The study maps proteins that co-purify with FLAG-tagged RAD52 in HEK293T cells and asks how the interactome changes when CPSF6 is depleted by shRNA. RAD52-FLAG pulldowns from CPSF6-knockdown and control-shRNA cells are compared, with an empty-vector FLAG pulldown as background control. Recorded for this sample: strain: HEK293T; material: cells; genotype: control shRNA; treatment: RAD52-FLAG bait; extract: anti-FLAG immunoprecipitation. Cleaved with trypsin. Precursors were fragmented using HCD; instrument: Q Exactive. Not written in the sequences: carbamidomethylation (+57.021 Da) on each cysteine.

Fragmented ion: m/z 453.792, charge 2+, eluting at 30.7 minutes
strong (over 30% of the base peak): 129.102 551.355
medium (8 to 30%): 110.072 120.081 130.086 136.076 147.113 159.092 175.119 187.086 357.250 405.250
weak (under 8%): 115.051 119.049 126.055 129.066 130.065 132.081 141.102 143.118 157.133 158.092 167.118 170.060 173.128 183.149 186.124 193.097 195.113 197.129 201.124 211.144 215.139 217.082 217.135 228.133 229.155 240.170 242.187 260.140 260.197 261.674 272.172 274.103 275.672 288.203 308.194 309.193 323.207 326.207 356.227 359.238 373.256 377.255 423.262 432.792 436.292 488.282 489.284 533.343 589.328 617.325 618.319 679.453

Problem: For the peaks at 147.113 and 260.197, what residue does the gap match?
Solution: The gap is 113.084, which matches leucine or isoleucine (L/I), residue mass 113.084.

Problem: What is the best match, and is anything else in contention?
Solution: {"[+43.0058]-ALKPPPIK": 0.90}

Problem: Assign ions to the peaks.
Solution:
ion	m/z
b1	115.051
y1-H2O	129.102
y1-NH3	130.086
y1	147.113
b2	228.133
y2-H2O	242.187
y2	260.197
b5^2+	275.672
internal PPI	308.194
internal KPP	323.207
b3	356.227
y3	357.250
internal PPPI	405.250
y4-H2O	436.292
y5	551.355
y6	679.453

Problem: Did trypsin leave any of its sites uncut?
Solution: None.

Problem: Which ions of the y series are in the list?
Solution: y1, y2, y3, y5 and y6.

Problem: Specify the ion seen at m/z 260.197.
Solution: The peak at m/z 260.197 is the ion y2, which here means the last 2 residues (IK), charge 1+.